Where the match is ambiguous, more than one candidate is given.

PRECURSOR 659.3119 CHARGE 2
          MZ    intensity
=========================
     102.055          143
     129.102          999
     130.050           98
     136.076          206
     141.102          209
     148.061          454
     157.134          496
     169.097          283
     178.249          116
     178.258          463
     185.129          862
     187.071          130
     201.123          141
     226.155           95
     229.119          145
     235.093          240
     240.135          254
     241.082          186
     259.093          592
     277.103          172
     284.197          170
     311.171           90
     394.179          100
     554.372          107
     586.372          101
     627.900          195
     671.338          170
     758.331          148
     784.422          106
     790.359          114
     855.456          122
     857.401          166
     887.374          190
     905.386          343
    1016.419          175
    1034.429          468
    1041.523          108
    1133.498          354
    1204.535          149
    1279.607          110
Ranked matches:
1) LAVEDKQAGEEE (99%)
Mods: none
Formula: C54H88N14O24
Theoretical neutral mass: 1316.6096 Da
Explained intensity: 57%
Backbone bonds with an ion: 9 of 11
Source protein: ATP-binding cassette sub-family F member 1 (ABCF1, Q8NE71)
Protein positions: 45-56
Fragment assignments:
148.061: y1
277.103: y2
790.359: y7
905.386: y8
1034.429: y9
1133.498: y10
1204.535: y11
185.129: b2
284.197: b3
784.422: b7
855.456: b8
1041.523: b10
130.050: y1-H2O
259.093: y2-H2O
887.374: y8-H2O
1016.419: y9-H2O
157.134: a2
187.071: internal GE
201.123: internal VE-CO
229.119: internal VE
102.055: immonium E

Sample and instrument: The sample is from Homo sapiens. Sample details: material: cell lysate affinity pull-down; extract: anti-HA pull-down. The digest was prepared with Glu-C. Recorded with HCD fragmentation (instrument: Orbitrap Fusion Lumos).